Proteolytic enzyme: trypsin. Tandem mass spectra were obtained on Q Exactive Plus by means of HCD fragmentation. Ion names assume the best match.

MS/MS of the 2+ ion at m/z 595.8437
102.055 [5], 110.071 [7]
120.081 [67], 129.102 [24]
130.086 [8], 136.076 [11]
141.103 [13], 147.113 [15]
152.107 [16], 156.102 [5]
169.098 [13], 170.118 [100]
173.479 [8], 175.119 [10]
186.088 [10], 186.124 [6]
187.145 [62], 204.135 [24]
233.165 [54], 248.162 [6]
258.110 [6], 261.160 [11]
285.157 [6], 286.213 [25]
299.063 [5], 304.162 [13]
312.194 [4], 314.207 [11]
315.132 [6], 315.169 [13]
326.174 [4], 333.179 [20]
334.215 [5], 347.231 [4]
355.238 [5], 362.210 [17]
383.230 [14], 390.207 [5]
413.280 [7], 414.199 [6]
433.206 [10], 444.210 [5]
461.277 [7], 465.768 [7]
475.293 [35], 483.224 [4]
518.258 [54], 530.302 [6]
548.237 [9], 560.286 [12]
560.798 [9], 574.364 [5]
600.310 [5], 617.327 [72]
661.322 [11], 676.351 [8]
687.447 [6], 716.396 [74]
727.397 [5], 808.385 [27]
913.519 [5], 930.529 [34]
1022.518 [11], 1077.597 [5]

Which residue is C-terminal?
K = lysine.

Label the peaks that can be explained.
147.11 -> y1 +K, 204.14 -> y2 +G, 333.18 -> y3 +E, 518.26 -> y5 +GQ, 617.33 -> y6 +V, 716.40 -> y7 +V, 930.53 -> y8 +K(hib), 465.77 -> y8++, 1077.60 -> y9 +F, 261.16 -> b2 +LF, 475.29 -> b3 +K(hib), 574.36 -> b4 +V, 129.10 -> y1-H2O, 130.09 -> y1-NH3, 186.12 -> y2-H2O, 315.17 -> y3-H2O, 444.21 -> y4-NH3, 530.30 -> y9-H2O++, 233.17 -> a2, 186.09 -> internal GQ, 258.11 -> internal QE, 285.16 -> internal VGQ, 286.21 -> internal K(hib)V-CO, 314.21 -> internal K(hib)V, 315.13 -> internal GQE, 334.22 -> internal FK(hib)-CO, 362.21 -> internal FK(hib), 413.28 -> internal K(hib)VV, 414.20 -> internal VGQE, 461.28 -> internal FK(hib)V, 102.06 -> E immonium, 120.08 -> F immonium

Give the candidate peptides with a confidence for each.
LFK(hib)VVGQEGK
Posterior probability: 90%